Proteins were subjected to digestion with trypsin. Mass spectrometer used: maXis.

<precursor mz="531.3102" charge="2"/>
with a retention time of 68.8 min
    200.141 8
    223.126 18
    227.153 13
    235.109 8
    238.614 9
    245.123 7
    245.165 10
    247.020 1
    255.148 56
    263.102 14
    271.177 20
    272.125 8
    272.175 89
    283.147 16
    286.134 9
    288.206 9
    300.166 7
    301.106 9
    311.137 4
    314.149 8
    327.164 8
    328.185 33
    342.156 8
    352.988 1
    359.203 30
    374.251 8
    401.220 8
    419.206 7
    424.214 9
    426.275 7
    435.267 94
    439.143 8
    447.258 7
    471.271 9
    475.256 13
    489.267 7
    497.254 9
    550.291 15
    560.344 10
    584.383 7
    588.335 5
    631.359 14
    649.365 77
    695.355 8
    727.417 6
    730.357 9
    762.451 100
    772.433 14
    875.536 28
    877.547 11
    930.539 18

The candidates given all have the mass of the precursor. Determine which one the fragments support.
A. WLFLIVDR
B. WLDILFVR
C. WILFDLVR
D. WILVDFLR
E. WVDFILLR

Result: D, WILVDFLR. Ion matches (b and y): 3 for A, 3 for B, 4 for C, 7 for D and 2 for E.

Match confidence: 0.99
Fragment ions: {"int. DF-28": 235.11, "int. DF": 263.10, "y2-17": 271.18, "a2": 272.18, "y2": 288.21, "b2": 300.17, "int. LVD": 328.19, "y3": 435.27, "int. LVDF": 475.26, "y4": 550.29, "y5-18": 631.36, "y5": 649.37, "y6": 762.45, "y7": 875.54}